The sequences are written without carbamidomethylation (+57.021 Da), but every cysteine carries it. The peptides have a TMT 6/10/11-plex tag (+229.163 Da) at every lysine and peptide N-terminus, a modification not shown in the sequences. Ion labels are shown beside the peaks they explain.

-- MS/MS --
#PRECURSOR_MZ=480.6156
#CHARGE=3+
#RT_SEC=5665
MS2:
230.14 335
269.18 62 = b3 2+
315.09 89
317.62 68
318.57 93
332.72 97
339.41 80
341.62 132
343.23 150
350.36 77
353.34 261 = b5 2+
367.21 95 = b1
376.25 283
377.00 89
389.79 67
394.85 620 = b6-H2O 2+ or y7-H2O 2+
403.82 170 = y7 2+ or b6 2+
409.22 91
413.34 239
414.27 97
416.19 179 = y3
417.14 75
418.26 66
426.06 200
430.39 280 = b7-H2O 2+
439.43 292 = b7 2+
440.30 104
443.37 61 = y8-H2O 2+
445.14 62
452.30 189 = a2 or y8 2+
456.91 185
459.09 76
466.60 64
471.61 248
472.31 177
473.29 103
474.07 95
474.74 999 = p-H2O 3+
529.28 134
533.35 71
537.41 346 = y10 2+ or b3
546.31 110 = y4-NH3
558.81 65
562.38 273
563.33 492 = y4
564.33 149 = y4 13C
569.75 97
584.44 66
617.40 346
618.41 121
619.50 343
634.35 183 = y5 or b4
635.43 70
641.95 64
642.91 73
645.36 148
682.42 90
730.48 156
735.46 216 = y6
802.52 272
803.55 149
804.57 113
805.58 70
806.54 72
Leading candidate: HLGPATAFLQR, probability 99%
Chemical formula: C63[13C]4H107N18[15N]O16
Theoretical neutral mass: 1438.8248 Da
Precursor error: +0.1 ppm
Matched intensity: 43%
Cleavages seen: 5 of 10
Source protein: Protocadherin Fat 1 (FAT1, Q14517)
Residues: 4220-4230
Measured neutral mass: 1438.825 Da
Order not shown by the fragments: L2-G3, P4-A5, T6-A7, L9-R11

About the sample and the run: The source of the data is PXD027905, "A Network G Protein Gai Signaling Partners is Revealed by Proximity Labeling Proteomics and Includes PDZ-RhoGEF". Sampled organism(s): Homo sapiens. enzyme=trypsin. MS/MS on Orbitrap Fusion, fragmentation by CID. Fragment tolerance: 0.5 m/z.